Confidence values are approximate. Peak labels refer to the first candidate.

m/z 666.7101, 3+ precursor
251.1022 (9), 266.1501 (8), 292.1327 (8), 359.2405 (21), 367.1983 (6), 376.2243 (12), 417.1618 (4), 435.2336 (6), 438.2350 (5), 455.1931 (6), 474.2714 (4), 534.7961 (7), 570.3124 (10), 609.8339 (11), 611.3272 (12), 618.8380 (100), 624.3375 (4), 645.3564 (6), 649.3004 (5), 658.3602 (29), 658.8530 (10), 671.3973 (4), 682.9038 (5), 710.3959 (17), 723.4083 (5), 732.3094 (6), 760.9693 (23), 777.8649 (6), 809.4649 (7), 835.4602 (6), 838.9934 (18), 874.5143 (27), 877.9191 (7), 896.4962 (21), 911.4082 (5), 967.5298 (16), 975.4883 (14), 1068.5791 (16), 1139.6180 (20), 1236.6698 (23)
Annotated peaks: {"y12(2+)": 682.9038, "y16(2+)": 838.9934, "y17(2+)": 874.5143, "b2": 251.1022}
Peptide candidates:
- SYAGVGVEGLRPGELRPLK [possible]
Precursor neutral mass: 1997.108 Da

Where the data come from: In terms of species, the sample is from Myxococcus xanthus DK 1622. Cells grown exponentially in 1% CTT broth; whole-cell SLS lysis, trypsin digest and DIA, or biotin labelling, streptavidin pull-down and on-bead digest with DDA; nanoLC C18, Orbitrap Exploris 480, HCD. Sample details: strain: DK1622 background; material: cells. Proteolysis: trypsin. Peptides were fragmented with HCD and the spectra were recorded on Orbitrap Exploris 480.